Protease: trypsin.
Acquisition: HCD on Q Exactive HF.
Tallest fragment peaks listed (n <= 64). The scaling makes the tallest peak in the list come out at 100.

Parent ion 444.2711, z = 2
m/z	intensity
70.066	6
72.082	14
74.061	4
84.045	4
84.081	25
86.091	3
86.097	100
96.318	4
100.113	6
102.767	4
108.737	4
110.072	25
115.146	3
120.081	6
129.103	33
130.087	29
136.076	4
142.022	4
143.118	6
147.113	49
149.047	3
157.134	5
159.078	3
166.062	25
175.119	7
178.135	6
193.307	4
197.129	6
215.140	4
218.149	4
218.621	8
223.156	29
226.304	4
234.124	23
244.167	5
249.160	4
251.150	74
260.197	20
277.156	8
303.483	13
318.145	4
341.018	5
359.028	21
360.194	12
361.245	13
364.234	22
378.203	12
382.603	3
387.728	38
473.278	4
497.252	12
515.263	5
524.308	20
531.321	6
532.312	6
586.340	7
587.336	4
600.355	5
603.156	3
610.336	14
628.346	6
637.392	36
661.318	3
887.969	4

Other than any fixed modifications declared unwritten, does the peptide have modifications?
None to report.

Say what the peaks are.
74.06: imm(T)
84.08: imm(K-NH3)
86.10: imm(L/I)
110.07: imm(H)
129.10: y1-H2O
130.09: y1-NH3
136.08: imm(Y)
147.11: y1
197.13: int(TL-H2O)
215.14: int(TL)
223.16: a2
249.16: int(IY-CO)
251.15: b2
260.20: y2
277.16: int(IY)
360.19: int(IYT-H2O)
361.25: y3
364.23: b3
378.20: int(IYT)
387.73: y6++
515.26: int(HIYT)
524.31: y4
600.36: a5
610.34: b5-H2O
628.35: b5
637.39: y5

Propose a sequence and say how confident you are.
* LHIYTLK (99%)

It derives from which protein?
Actin-interacting protein 1 (flr, Q9VU68), residues 470 to 476; it is shared, with other genes numbering 1.

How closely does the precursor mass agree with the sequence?
Taking 444.2711 as the calculated m/z, the error equals 0.0 ppm.

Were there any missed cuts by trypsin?
It has none.